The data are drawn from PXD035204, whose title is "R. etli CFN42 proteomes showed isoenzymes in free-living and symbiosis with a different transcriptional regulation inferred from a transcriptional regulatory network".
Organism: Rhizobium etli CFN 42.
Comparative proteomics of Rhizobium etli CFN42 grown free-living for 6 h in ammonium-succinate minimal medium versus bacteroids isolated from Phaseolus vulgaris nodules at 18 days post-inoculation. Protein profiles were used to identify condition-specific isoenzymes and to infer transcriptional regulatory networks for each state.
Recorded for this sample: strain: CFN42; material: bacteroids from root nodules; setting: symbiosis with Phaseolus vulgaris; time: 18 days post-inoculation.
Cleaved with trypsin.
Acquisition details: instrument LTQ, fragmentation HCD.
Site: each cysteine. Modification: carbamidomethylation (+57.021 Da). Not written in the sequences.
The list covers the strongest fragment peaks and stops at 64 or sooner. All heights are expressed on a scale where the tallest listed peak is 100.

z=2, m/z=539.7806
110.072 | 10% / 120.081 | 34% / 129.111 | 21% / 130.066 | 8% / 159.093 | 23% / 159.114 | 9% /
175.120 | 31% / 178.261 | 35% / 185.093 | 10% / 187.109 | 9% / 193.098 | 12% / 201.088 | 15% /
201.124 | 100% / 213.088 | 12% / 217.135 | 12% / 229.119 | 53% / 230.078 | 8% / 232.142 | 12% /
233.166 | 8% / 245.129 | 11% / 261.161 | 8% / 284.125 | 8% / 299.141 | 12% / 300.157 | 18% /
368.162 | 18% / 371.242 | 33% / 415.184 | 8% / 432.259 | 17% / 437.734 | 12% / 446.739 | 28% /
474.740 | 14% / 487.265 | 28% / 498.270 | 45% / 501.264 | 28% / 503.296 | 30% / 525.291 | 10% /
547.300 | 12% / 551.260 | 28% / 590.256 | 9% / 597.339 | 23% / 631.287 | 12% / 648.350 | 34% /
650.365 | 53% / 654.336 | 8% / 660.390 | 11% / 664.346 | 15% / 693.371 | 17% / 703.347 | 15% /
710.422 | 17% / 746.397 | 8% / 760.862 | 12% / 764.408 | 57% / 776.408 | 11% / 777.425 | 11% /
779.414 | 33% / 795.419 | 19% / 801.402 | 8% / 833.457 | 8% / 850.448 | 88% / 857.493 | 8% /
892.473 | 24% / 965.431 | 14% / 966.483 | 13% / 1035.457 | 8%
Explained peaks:
- y1 +R, 175.120
- y4 +AVS, 432.259
- y5 +A, 503.296
- y6 +F, 650.365
- y7 +E, 779.414
- y8 +A, 850.448
- b2 +DI, 229.119
- b3 +A, 300.157
- a2, 201.124
- imm(F), 120.081
ID: DIAEFAAVSR
Reliability: 99%
PTMs: none
Molecular formula: C47H75N13O16
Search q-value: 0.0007
Source protein: Probable transcriptional regulator protein (RHE_CH02900, Q2K668)
Position in protein: 50-59
Species: Rhizobium etli
Observed mass: 1077.547 Da
Order not fixed by the main ion series: D1-I2, A7-S9